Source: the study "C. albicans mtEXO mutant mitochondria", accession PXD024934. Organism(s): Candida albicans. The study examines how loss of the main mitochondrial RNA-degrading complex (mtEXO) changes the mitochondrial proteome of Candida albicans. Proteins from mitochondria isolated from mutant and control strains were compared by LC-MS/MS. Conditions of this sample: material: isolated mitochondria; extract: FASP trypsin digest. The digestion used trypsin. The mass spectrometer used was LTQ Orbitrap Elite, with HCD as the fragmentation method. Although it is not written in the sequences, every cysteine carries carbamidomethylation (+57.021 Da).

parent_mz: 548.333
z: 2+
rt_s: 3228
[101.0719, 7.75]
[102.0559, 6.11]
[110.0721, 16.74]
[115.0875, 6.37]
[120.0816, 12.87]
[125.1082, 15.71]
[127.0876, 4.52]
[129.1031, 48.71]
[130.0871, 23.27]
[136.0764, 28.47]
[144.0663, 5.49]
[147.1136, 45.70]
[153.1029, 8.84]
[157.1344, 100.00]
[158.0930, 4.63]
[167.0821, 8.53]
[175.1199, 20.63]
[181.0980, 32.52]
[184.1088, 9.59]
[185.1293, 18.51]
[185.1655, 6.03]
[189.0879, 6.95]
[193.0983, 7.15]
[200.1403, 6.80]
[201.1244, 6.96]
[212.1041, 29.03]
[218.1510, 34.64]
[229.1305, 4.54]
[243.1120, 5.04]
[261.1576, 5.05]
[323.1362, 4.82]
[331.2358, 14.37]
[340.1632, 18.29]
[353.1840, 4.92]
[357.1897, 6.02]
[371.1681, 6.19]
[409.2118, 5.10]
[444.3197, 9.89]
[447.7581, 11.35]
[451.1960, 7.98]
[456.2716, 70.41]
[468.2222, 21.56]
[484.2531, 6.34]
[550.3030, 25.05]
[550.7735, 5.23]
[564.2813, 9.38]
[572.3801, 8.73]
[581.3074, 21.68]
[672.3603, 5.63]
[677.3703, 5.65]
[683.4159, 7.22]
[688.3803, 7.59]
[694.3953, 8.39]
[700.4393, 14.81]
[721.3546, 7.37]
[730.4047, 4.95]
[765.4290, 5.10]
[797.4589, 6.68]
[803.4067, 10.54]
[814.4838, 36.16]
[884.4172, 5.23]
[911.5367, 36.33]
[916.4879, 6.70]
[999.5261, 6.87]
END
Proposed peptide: AIPNQQLLAK
Estimated confidence: high
Other contenders: none
PTMs: none
Calculated mass: 1094.6448 Da
Matched intensity: 66%
Taxon: Candida albicans
Observed mass: 1094.651 Da
Order not fixed by the main ion series: A1-I2
Fragment assignments: 101.0719 is imm Q, 129.1031 is y_1-H2O, 130.0871 is y_1-NH3, 147.1136 is y_1, 157.1344 is a_2, 184.1088 is internal PN-CO, 185.1293 is b_2, 200.1403 is y_2-H2O, 201.1244 is y_2-NH3, 212.1041 is internal PN, 218.1510 is y_2, 243.1120 is internal NQ, 331.2358 is y_3, 340.1632 is internal PNQ, 371.1681 is internal NQQ, 444.3197 is y_4, 447.7581 is y_8-NH3++, 456.2716 is y_8++, 468.2222 is internal PNQQ, 484.2531 is internal NQQL, 572.3801 is y_5, 581.3074 is internal PNQQL, 683.4159 is y_6-NH3, 694.3953 is internal PNQQLL, 700.4393 is y_6, 765.4290 is b_7, 797.4589 is y_7-NH3, 814.4838 is y_7, 911.5367 is y_8